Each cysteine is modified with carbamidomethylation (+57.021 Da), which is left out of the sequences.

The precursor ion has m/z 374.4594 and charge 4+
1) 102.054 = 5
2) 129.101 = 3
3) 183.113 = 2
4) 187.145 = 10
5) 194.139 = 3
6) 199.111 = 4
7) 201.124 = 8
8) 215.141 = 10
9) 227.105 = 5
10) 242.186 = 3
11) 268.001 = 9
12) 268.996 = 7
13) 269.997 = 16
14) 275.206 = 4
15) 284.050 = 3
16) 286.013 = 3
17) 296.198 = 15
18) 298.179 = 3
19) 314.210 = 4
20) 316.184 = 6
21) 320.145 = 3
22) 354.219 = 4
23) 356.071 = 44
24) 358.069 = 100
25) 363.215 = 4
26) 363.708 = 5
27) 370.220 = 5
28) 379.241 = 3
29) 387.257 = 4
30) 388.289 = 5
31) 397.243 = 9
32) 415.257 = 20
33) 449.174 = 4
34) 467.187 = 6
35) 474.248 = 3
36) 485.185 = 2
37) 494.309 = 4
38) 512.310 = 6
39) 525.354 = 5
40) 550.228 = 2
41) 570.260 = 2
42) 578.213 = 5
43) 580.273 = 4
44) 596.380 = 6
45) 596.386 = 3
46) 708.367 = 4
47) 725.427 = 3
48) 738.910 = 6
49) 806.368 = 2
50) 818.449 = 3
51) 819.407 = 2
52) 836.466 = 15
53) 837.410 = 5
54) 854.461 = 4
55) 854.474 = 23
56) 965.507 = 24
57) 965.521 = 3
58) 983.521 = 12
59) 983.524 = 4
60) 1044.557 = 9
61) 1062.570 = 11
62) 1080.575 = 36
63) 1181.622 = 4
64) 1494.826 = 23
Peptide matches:
- VTLTPEEEAHLKK	0.99
Modifications: none
Elemental formula: C66H111N17O22
Calculated mass: 1493.8090 Da
Error: -0.3 ppm
Matched intensity: 44%
Backbone bonds with an ion: 10 of 12
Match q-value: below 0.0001
Precursor neutral mass: 1493.808 Da
Residues whose order the peaks leave open: V1-T2
Fragment ions:
  102.054 immonium E
  129.101 y1-H2O
  183.113 b2-H2O
  201.124 b2
  275.206 y2
  296.198 b3-H2O
  314.210 b3
  354.219 y6-H2O^2
  363.215 y6^2
  388.289 y3
  397.243 b4-H2O
  415.257 b4
  467.187 internal EEAH
  512.310 b5
  525.354 y4
  596.386 y5
  725.427 y6
  836.466 y7-H2O
  854.474 y7
  965.507 y8-H2O
  983.521 y8
  1062.570 y9-H2O
  1080.575 y9
  1181.622 y10
  1494.826 precursor

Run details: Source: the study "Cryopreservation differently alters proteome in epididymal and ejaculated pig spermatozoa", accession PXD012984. The biological material was derived from Sus scrofa domesticus. Recorded for this sample: material: spermatozoa. Digestion of the proteins employed trypsin. Measured on TripleTOF 5600.